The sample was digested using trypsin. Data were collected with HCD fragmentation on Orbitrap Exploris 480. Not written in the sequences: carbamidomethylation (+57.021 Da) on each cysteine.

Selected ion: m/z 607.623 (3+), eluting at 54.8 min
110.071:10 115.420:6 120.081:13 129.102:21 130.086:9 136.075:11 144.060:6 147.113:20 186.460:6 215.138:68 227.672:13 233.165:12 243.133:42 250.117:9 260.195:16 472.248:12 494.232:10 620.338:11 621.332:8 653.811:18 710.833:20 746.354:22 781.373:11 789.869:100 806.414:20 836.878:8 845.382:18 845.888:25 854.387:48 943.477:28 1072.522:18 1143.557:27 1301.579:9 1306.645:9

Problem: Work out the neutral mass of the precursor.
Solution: First m/z − 1.00728, then × 3: 1819.847 Da.

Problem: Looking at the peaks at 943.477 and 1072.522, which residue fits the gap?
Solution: gap=129.045; residue=glutamate (E); residue mass=129.043

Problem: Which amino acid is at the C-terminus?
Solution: Lysine (K)

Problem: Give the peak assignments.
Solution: 147.11 is y1 +K | 260.20 is y2 +L | 620.34 is y5 +CSL | 806.41 is y6 +W | 943.48 is y7 +H | 472.25 is y7++ | 1072.52 is y8 +E | 1143.56 is y9 +A | 653.81 is y10++ +Y | 710.83 is y11++ +N | 746.35 is y12++ +A | 789.87 is y13++ +S | 854.39 is y14++ +E | 243.13 is b2 +IE | 129.10 is y1-H2O | 130.09 is y1-NH3 | 845.38 is y14-H2O++ | 845.89 is y14-NH3++ | 215.14 is a2 | 110.07 is H immonium | 136.08 is Y immonium

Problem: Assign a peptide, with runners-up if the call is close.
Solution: IESANYAEHWCSLLK
Confidence: 99%

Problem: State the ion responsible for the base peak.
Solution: m/z 789.869 is identified as y13++, representing the last 13 residues (SANYAEHWCSLLK), charge 2+.